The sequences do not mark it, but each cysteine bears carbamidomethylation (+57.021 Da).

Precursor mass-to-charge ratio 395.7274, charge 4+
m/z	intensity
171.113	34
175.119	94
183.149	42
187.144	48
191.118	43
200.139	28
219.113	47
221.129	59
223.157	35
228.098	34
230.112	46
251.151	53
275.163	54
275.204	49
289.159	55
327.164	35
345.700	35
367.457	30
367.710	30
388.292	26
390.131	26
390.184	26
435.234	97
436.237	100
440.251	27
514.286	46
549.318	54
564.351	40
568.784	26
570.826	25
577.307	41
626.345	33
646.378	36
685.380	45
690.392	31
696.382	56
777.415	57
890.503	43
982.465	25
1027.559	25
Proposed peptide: LPTQLHLMEELKK, probability 99%
Error: +0.1 ppm
Share of listed intensity explained: 39%
From protein: Signal recognition particle receptor FtsY (ftsY, Q1LRQ9)
Residues: 233-245
Order taken from the database: T3-Q4
Peak labels: 275.204 [y(2) +KK] | 388.292 [y(3) +L] | 646.378 [y(5) +EE] | 777.415 [y(6) +M] | 890.503 [y(7) +L] | 1027.559 [y(8) +H] | 514.286 [y(8)^2] | 570.826 [y(9)^2 +L] | 685.380 [y(11)^2 +TQ] | 367.457 [y(12)^4 +P] | 440.251 [b(4)] | 690.392 [b(6) +LH] | 345.700 [b(6)^2] | 626.345 [y(10)-NH3^2] | 183.149 [a(2)] | 327.164 [PTQ internal] | 390.131 [MEE internal] | 577.307 [PTQLH internal] | 367.710 [y(12)^4 M+1]

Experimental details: Taxonomy: Cupriavidus metallidurans CH34. Experimental condition: medium: Tris-buffered mineral salt medium with sodium gluconate. Proteins were subjected to digestion with trypsin. Fragmentation by HCD; spectra measured on Orbitrap Exploris 480.